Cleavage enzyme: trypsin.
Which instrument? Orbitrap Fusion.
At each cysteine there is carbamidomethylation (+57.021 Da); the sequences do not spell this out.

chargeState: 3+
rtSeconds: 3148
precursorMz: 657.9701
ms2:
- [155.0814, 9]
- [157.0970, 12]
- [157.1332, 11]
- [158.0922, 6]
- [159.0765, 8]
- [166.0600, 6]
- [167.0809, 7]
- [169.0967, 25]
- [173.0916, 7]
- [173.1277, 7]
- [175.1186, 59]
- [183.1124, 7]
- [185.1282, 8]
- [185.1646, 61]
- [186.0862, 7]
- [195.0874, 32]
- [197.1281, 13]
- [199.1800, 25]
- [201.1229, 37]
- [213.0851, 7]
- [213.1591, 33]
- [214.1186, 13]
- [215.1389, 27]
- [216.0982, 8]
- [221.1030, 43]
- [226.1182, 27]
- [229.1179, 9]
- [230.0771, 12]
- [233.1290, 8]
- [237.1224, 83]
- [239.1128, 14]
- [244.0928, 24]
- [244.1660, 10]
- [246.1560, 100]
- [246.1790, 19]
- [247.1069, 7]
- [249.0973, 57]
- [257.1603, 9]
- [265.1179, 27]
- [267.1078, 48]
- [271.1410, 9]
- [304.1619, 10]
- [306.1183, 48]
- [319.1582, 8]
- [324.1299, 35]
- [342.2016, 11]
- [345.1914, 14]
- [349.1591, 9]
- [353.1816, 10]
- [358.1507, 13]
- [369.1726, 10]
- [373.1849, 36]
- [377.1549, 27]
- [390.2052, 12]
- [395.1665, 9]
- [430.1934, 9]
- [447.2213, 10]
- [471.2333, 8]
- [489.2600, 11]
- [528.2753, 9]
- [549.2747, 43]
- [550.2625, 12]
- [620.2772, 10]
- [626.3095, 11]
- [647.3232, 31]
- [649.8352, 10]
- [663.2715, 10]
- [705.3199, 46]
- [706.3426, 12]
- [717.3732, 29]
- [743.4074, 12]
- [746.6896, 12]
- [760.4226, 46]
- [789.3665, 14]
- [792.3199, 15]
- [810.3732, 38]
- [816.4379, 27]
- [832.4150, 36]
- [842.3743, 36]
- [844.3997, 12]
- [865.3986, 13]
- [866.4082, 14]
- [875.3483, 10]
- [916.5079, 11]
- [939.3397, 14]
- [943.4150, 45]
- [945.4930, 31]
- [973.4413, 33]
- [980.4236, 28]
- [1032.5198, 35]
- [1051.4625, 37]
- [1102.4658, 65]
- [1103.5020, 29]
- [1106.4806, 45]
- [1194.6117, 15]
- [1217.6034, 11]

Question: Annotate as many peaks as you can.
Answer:
  175.1186 y1
  246.1560 y2
  705.3199 y6
  842.3743 y7
  943.4150 y8
  1106.4806 y9
  789.3665 y14^2
  550.2625 y15^3
  267.1078 b2
  324.1299 b3
  395.1665 b4
  620.2772 b7
  866.4082 b9
  158.0922 y1-NH3
  471.2333 y4-H2O
  844.3997 y16-H2O^2
  249.0973 b2-H2O
  306.1183 b3-H2O
  377.1549 b4-H2O
  239.1128 a2
  226.1182 internal GAP
  373.1849 internal PAGF

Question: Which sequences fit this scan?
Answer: {"EHGAPAGFVYTHSEQDAR": "very strong"}